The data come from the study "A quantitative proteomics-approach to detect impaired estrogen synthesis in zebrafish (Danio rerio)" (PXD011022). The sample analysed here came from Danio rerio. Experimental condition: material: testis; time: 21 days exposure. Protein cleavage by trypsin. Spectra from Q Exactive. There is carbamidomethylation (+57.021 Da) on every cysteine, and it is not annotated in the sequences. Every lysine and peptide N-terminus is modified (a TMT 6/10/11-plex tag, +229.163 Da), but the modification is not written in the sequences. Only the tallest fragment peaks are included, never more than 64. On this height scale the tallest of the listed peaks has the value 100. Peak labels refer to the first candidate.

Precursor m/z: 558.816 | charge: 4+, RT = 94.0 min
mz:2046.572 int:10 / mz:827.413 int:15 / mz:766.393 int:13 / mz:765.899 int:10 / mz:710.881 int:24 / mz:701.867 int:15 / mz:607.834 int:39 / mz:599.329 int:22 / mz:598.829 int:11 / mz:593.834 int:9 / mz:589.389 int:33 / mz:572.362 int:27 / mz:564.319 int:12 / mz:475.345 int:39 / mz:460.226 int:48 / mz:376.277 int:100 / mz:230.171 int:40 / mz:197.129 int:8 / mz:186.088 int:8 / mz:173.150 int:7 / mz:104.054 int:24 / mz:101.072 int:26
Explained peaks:
  376.277 y1
  460.226 b2
  230.171 intact tag
  607.834 b9(2+)
  475.345 y2
  589.389 y3
  572.362 y3-NH3
  101.072 imm(Q)
  104.054 imm(M)
  701.867 b11(2+)
  827.413 b5-NH3
  564.319 b8(2+)
  598.829 b9-H2O(2+)
  765.899 b12(2+)
  186.088 internal GQ
Putative peptide: DDLRDVLASMGQLNVK, 0.99
PTMs: only the fixed ones; Molecular formula: C90[13C]8H168N24[15N]2O30S; Matched intensity: 83%; Cleavages seen: 8 of 15; Organism: Danio rerio; Residues whose order the peaks leave open: D1-D2, L3-A8, M10-G11